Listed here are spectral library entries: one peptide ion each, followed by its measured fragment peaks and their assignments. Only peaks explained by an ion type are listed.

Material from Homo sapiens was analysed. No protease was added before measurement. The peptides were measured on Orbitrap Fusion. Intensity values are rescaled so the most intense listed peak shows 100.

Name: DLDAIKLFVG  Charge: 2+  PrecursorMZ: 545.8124
84.082: 6.4 imm K-NH3
86.097: 32.9 imm L/I
120.082: 20.0 imm F
201.126: 14.2 a2
229.121: 4.9 b2
344.149: 2.1 b3
376.226: 2.1 b7-H2O++
385.230: 1.3 b7++
397.176: 3.4 b4-H2O
415.188: 4.3 b4
510.262: 2.2 b5-H2O
528.273: 2.6 b5
628.372: 1.4 a6
638.359: 3.8 b6-H2O
656.370: 11.2 b6
741.458: 1.4 a7
747.485: 14.8 y7
751.443: 2.3 b7-H2O
769.455: 24.0 b7
862.513: 2.0 y8
916.525: 27.8 b8
1015.594: 7.1 b9
1090.630: 100.0 prec
Conf.: 99%

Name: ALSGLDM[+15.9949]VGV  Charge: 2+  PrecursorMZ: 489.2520
86.096: 100.0 imm L/I
118.086: 27.9 y1
157.097: 6.2 y2-H2O
157.134: 61.4 a2
175.108: 50.2 y2
185.129: 30.2 b2
263.070: 16.9 internal DM[+15.9949]
272.161: 6.1 b3
274.177: 8.2 y3
286.140: 5.5 internal GLD
414.272: 5.9 a5
442.267: 13.2 b5
536.239: 18.8 y5
557.293: 6.1 b6
686.317: 11.4 b7-H2O
704.328: 18.5 b7
775.401: 8.1 a8
785.384: 15.3 b8-H2O
793.375: 39.4 y8
803.396: 52.0 b8
842.404: 6.1 b9-H2O
860.417: 51.1 b9
977.493: 38.8 prec
Conf.: 99%